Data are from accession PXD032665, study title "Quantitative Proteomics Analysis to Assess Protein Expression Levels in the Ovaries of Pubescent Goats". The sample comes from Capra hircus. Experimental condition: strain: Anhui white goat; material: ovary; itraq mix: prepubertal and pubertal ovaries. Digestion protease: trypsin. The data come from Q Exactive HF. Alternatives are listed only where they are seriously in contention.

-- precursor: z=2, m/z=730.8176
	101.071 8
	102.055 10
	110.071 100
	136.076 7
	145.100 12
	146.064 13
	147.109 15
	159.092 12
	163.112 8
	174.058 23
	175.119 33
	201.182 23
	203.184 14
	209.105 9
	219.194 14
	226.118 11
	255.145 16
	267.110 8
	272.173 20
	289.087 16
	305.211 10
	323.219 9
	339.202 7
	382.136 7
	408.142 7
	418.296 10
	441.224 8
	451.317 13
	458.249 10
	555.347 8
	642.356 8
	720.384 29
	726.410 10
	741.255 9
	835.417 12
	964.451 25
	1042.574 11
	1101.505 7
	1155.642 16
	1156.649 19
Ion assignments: 175.119 y1 +R, 272.173 y2 +P, 458.249 y3 +W, 720.384 y5 +YV, 835.417 y6 +D, 964.451 y7 +E, 1101.505 y8 +H, 174.058 b1 +[Acetyl]-M, 289.087 b2 +D, 741.255 b6, 255.145 y2-NH3, 441.224 y3-NH3, 146.064 a1, 209.105 internal AH, 267.110 internal HE, 382.136 internal HED, 408.142 internal EDY, 102.055 immonium E, 110.071 immonium H, 136.076 immonium Y, 159.092 immonium W
Putative peptide: [Acetyl]-MDAHEDYVWPR (confidence 0.99)
Molecular formula: C65H89N17O20S
Calculated mass: 1459.6190 Da
Explained intensity: 63%
Cleavages seen: 9 of 10
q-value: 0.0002
Residues the ladder does not order: Y7-V8